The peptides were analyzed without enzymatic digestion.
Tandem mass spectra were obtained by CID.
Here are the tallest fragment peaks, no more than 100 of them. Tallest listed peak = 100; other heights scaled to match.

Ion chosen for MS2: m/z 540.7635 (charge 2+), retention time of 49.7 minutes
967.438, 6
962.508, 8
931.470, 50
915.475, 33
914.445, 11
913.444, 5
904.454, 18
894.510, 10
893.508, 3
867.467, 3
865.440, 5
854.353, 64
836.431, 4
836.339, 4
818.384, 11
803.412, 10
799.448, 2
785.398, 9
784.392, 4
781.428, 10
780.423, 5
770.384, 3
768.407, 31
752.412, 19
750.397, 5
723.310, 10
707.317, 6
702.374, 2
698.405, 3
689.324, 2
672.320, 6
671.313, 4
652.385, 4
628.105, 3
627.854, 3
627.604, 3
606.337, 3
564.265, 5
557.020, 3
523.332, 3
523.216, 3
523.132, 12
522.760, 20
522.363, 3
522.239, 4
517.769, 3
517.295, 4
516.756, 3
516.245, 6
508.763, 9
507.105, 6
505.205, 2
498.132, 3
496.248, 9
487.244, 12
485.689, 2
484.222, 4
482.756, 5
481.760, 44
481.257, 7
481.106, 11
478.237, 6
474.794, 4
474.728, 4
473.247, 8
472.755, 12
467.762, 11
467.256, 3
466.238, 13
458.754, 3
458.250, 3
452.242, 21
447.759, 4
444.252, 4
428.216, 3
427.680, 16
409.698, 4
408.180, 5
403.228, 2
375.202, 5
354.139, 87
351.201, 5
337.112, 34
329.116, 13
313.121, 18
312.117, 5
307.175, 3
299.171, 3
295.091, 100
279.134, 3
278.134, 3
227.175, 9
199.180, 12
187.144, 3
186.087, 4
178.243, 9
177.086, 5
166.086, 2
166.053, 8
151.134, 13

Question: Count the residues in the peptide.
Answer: It contains 9 residues.

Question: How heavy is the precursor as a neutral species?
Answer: Subtract 1.00728 from the m/z and multiply the result by 2: 1079.512 Da.

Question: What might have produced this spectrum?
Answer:
1) ILM(+15.99)GHSLYM 0.99

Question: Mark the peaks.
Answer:
313.121 → y2
707.317 → y6
854.353 → y7
427.680 → y7++
967.438 → y8
484.222 → y8++
227.175 → b2
768.407 → b7
931.470 → b8
466.238 → b8++
836.339 → y7-H2O
750.397 → b7-H2O
867.467 → b8-CH4SO
199.180 → a2
508.763 → p-CH4SO++
Another precursor seems to contribute: GQIELRTYV (2+, m/z 539.80): b2 186.087, b3 299.171, b4 428.216, y6 780.423, y7 893.508